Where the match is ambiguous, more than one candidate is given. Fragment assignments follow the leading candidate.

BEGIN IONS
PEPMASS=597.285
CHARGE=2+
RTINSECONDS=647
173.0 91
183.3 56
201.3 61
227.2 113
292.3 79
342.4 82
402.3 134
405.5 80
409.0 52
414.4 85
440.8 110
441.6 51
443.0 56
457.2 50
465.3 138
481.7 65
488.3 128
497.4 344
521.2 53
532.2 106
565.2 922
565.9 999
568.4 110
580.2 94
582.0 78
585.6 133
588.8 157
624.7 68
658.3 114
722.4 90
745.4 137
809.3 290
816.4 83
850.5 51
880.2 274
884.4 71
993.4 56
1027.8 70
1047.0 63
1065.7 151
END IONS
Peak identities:
457.2 y(3)
722.4 y(5)
809.3 y(6)
405.5 y(6)(2+)
880.2 y(7)
440.8 y(7)(2+)
993.4 y(8)
497.4 y(8)(2+)
201.3 b(2)
884.4 b(8)
292.3 y(2)-H2O
568.4 y(4)-NH3
488.3 y(8)-H2O(2+)
183.3 b(2)-H2O
173.0 a(2)
Assignment: AEIASHQM[Oxidation]YK
P(correct): 99%
Competing matches: none close
Mods: oxidation on M8
Theoretical neutral mass: 1192.5547 Da
Taxon: Acetobacterium wieringae
Order not shown by the fragments: A1-E2, H6-Q7, Y9-K10

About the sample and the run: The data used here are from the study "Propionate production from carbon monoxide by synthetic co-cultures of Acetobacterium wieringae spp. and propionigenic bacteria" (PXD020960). Species listed for the study: Acetobacterium wieringae and Anaerotignum neopropionicum DSM 3847. Recorded for this sample: strain: Acetobacterium wieringae strain JM + Anaerotignum neopropionicum DSM 3847; material: cell pellet; treatment: carbon monoxide with 20 mM acetate; medium: basal medium with 1 mM formate, 0.1 g/L yeast extract, 20 mM acetate, CO/N2/CO2 (50:30:20) headspace; time: day 15; extract: SDS lysate, in-gel trypsin digest; fraction: gel slice 4. Proteins were digested with trypsin. The instrument in this experiment was LTQ Orbitrap; ions were fragmented by CID. The fragment scans are low resolution (about ±0.5 m/z).